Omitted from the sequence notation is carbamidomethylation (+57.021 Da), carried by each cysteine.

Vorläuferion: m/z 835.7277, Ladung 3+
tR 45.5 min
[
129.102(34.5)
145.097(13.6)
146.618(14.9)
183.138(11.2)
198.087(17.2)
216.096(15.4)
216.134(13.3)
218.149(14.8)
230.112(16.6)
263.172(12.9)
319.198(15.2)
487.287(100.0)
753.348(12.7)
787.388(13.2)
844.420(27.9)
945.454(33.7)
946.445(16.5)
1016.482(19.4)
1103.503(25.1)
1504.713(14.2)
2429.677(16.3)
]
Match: SKEEAGDVANTATQSATGGQDPATAK [probable]
PTMs: none; Formula: C100H165N31O44; Error: -0.6 ppm; Bond coverage: 9 of 25; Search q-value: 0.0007; From protein: Uncharacterized protein (KXV57_006215, A0A229W892); Taxon: Aspergillus fumigatus; Measured neutral mass: 2504.161 Da; Order not shown by the fragments: S1-K2, E3-N10, T11-S15, G19-D21, P22-A23, A25-K26
Fragment ions: 129.102 (y1-H2O), 198.087 (NT-H2O internal), 216.096 (NT internal), 216.134 (b2), 218.149 (y2), 230.112 (TQ internal), 319.198 (y3), 487.287 (y5), 787.388 (y8), 844.420 (y9), 945.454 (y10), 1016.482 (y11), 1504.713 (y16)

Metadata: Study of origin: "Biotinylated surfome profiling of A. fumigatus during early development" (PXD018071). The sample material stems from Aspergillus fumigatus CEA10. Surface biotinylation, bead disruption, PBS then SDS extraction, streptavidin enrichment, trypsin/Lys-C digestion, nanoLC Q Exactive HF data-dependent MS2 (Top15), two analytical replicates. Conditions of this sample: strain: CEA10; extract: SDS buffer extract. Enzymatic digestion was performed using trypsin. Spectra were acquired on Q Exactive HF.